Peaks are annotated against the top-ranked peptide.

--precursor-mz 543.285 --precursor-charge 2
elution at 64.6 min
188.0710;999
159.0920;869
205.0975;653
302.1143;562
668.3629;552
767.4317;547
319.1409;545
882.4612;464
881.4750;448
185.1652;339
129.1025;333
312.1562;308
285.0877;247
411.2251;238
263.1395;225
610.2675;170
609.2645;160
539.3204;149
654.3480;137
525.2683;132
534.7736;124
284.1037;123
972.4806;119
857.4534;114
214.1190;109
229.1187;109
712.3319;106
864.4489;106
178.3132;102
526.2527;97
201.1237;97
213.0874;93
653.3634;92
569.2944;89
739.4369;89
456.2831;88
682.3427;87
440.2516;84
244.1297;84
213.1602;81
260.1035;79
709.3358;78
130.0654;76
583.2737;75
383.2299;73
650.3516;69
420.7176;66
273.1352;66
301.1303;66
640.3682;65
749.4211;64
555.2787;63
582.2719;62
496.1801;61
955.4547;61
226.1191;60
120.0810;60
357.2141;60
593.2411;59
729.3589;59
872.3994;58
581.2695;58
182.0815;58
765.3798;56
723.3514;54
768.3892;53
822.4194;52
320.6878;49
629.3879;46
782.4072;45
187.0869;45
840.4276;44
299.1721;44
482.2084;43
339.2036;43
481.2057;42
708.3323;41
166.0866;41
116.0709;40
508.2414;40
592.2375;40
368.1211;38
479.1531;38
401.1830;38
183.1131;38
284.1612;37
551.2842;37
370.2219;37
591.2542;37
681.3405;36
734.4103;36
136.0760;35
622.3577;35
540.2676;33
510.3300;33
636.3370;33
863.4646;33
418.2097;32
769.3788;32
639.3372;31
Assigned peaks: y1 +W 205.0975; y2 +N 319.1409; y3 +V 418.2097; y6 +PDV 729.3589; y7 +K 857.4534; y8 +D 972.4806; b2 +LD 229.1187; b3 +K 357.2141; b5 +PD 569.2944; b6 +V 668.3629; b7 +V 767.4317; b8 +N 881.4750; y1-H2O 187.0869; y2-H2O 301.1303; y2-NH3 302.1143; y3-NH3 401.1830; y6-NH3 712.3319; y7-NH3 840.4276; y7-NH3²⁺ 420.7176; y8-NH3 955.4547; b3-H2O 339.2036; b5-H2O 551.2842; b6-H2O 650.3516; b7-H2O 749.4211; b8-H2O 863.4646; b8-NH3 864.4489; a2 201.1237; a6 640.3682; a7 739.4369; prec-NH3²⁺ 534.7736; int. PD 213.0874; int. VN 214.1190; int. DK 244.1297; int. PDV 312.1562; int. PDVV 411.2251; int. KPDV 440.2516; int. PDVVN 525.2683; Imm-W 159.0920
Peptide call: LDKPDVVNW
Certainty: very high
Modifications: none
Formula: C50H76N12O15
Explained intensity: 53%
Bond coverage: 7 of 8
Protein: Phosphatidylcholine-sterol acyltransferase (LCAT, P04180)
Position in protein: 64-72
Neutral mass: 1084.555 Da
Order not fixed by the main ion series: P4-D5

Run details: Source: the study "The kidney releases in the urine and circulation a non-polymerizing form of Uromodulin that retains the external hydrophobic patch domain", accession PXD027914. Sample origin: Homo sapiens. Conditions of this sample: method: Orbitrap Fusion Lumos, chymotrypsin digest, EThcD. Digestion protease: chymotrypsin. For these spectra the fragmentation method was HCD.